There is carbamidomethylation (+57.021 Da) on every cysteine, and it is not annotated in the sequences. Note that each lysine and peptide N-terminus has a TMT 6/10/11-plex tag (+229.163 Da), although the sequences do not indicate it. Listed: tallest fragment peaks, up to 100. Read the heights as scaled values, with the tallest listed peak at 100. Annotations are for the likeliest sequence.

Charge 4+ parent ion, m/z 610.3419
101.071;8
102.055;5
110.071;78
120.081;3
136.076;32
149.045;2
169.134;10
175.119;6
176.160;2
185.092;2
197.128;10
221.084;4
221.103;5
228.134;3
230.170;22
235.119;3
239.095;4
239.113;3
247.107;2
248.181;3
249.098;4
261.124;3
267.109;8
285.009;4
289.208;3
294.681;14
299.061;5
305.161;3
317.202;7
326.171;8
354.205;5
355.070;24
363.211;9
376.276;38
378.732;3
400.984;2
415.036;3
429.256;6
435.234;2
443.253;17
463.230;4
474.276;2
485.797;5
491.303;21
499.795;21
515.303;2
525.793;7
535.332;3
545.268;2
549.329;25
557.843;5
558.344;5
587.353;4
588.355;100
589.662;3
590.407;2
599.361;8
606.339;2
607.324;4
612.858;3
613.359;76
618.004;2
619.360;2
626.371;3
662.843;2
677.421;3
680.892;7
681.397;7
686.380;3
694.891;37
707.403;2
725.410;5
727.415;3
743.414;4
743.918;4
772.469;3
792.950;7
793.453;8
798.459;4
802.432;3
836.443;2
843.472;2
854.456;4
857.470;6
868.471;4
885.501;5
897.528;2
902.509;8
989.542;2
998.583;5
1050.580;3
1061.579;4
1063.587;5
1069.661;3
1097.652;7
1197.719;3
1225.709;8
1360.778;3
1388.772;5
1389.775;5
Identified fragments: imm. Q (101.071), imm. E (102.055), imm. H (110.071), imm. Y (136.076), internal PV-CO (169.134), internal PV (197.128), internal VQ (228.134), cleaved tag (230.170), internal HP (235.119), internal EH-CO (239.113), internal EH-H2O (249.098), internal YP (261.124), internal EH (267.109), y3²⁺ (294.681), internal PVE (326.171), y4-H2O²⁺ (354.205), y4²⁺ (363.211), y1 (376.276), b4²⁺ (378.732), b5²⁺ (443.253), internal PVEH (463.230), y2-NH3 (474.276), y2 (491.303), b6²⁺ (499.795), y7²⁺ (525.793), b7²⁺ (549.329), y3 (588.355), y8²⁺ (607.324), b8²⁺ (613.359), y9-NH3²⁺ (662.843), b9-NH3²⁺ (686.380), b9²⁺ (694.891), y4-H2O (707.403), y4 (725.410), b10²⁺ (743.414), b10²⁺ 13C (743.918), b11²⁺ (792.950), b11²⁺ 13C (793.453), y5-H2O (836.443), y5 (854.456), b12²⁺ (857.470), b5-NH3 (868.471), b5 (885.501), b6 (998.583), y7 (1050.580), a7 (1069.661), b7 (1097.652), a8 (1197.719), b8 (1225.709), a9 (1360.778), b9 (1388.772), b9 13C (1389.775)
Top candidate: RELQELVQYPVEHPDK
Conf.: 99%
Close rivals: none
PTMs: only the fixed ones
Chemical formula: C104[13C]8H178N26[15N]2O32
Monoisotopic mass: 2437.3371 Da
Error: +0.6 ppm
Matched intensity: 77%
Backbone bonds with an ion: 12 of 15
Protein match: Transitional endoplasmic reticulum ATPase (Vcp, P46462)
Position in protein: 487-502

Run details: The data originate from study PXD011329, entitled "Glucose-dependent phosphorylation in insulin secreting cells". Source species: Rattus norvegicus. The sample was digested using trypsin. Mass spectrometer: LTQ Orbitrap Elite.